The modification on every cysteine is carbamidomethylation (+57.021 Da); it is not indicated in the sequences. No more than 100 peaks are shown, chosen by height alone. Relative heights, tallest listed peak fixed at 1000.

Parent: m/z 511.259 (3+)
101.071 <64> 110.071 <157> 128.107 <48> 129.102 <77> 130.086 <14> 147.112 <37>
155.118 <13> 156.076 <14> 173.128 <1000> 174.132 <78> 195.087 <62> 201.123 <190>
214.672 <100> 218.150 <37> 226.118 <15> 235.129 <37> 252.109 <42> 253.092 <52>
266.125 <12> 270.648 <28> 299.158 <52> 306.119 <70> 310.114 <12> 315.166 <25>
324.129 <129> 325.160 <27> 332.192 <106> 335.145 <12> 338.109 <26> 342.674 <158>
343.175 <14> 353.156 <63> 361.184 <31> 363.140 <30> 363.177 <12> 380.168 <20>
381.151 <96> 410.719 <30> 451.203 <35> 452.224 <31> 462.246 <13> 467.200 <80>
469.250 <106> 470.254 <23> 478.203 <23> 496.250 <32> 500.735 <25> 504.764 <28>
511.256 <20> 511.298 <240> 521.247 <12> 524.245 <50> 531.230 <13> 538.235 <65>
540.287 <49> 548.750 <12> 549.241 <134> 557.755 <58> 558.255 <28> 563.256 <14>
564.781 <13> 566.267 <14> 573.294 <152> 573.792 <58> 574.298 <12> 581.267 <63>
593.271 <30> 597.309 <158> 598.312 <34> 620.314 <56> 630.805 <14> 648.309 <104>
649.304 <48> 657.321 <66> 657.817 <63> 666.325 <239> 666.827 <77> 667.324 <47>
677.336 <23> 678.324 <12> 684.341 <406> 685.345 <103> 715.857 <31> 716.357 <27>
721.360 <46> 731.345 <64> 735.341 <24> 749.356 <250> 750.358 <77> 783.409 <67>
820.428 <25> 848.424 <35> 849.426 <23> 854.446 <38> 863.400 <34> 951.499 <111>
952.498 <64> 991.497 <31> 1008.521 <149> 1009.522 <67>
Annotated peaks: 110.071 immonium H, 129.102 y1-18, 130.086 y1-17, 147.112 y1, 173.128 a2, 174.132 a2 M+1, 195.087 internal-HG, 201.123 b2, 218.150 y2, 226.118 internal-GPA, 235.129 y4(2+), 252.109 internal-HN, 253.092 internal-DH, 266.125 internal-GAH, 270.648 y5(2+), 299.158 y6(2+), 310.114 internal-DHG, 315.166 y3-17, 324.129 internal-ADH, 332.192 y3, 342.674 y7(2+), 343.175 y7(2+) M+1, 353.156 internal-SGAH, 363.177 internal-HGPA, 380.168 internal-GAHN, 381.151 internal-ADHG, 452.224 y4-17, 469.250 y4, 470.254 y4 M+1, 496.250 y11-17(2+), 504.764 y11(2+), 511.256 parent(3+), 524.245 b5, 540.287 y5, 563.256 b6-18, 564.781 y12-17(2+), 573.294 y12(2+), 573.792 y12(2+) M+1, 574.298 y12(2+) M+2, 581.267 b6, 597.309 y6, 598.312 y6 M+1, 630.805 y13(2+), 649.304 b14-17(2+), 657.321 y14-18(2+), 666.325 y14(2+), 666.827 y14(2+) M+1, 667.324 y14(2+) M+2, 678.324 b7, 684.341 y7, 685.345 y7 M+1, 715.857 y15(2+), 716.357 y15(2+) M+1, 721.360 a8, 731.345 b8-18, 749.356 b8, 750.358 b8 M+1, 783.409 y8, 820.428 a9, 848.424 b9, 849.426 b9 M+1, 854.446 y9, 951.499 y10, 952.498 y10 M+1, 991.497 y11-17, 1008.521 y11, 1009.522 y11 M+1
Best match: TVADHGPAVSGAHNAK
Est. probability: 99%
PTMs: none
Molecular formula: C64H102N22O22
Calculated monoisotopic mass: 1530.7539 Da
Bond coverage: 15 of 15

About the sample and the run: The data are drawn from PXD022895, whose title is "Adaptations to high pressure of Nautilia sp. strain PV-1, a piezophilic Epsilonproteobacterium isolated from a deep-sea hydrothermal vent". In terms of species, the sample is from Nautilia sp. PV-1. Conditions of this sample: strain: PV-1; material: cells; genome: NZ_CP026530. Peptides were generated by digestion with trypsin. What were the spectra measured on? Q Exactive HF.